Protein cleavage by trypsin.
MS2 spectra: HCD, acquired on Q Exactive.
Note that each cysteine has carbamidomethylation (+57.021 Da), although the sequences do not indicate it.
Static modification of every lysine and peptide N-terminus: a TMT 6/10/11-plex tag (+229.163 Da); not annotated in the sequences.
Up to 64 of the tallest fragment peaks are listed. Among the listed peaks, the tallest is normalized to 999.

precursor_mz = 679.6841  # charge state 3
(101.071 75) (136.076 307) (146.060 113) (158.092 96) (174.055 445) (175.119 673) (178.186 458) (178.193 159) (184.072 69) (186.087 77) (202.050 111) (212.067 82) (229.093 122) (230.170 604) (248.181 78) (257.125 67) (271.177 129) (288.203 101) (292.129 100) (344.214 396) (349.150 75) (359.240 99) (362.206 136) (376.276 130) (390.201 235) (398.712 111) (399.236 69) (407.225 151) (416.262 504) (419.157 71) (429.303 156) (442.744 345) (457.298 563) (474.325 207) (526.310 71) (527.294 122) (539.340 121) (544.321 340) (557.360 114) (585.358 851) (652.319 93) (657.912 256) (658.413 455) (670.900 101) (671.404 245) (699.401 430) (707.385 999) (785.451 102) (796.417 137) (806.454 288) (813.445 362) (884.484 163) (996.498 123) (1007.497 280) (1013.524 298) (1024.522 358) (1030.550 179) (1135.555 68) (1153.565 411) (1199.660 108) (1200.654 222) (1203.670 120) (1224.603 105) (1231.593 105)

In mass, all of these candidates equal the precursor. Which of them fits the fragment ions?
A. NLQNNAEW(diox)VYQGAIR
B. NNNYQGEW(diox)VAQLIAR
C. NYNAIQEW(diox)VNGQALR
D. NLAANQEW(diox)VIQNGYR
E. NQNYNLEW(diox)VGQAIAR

A, sequence NLQNNAEW(diox)VYQGAIR. Tally of matched b and y ions: 18 for A, 3 for B, 5 for C, 3 for D and 3 for E.

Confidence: 90%
Annotated peaks: {"101.07": "immonium Q", "136.08": "immonium Y", "158.09": "y1-17", "175.12": "y1", "186.09": "int. NA", "229.09": "int. NN", "230.17": "intact tag", "257.13": "int. QGA", "271.18": "y2-17", "288.20": "y2", "292.13": "int. YQ", "344.21": "b1", "349.15": "int. YQG", "359.24": "y3", "399.24": "y4-17", "416.26": "y4", "419.16": "int. AEW(diox)", "429.30": "a2", "457.30": "b2", "527.29": "y5-17", "544.32": "y5", "557.36": "a3", "585.36": "b3", "671.40": "a4", "699.40": "b4", "707.39": "y6", "785.45": "a5", "796.42": "b5-17", "806.45": "y7", "813.45": "b5", "884.48": "b6", "996.50": "b7-17", "1007.50": "y8-17", "1013.52": "b7", "1024.52": "y8", "1135.56": "y9-18", "1153.57": "y9", "1224.60": "y10", "1231.59": "b8"}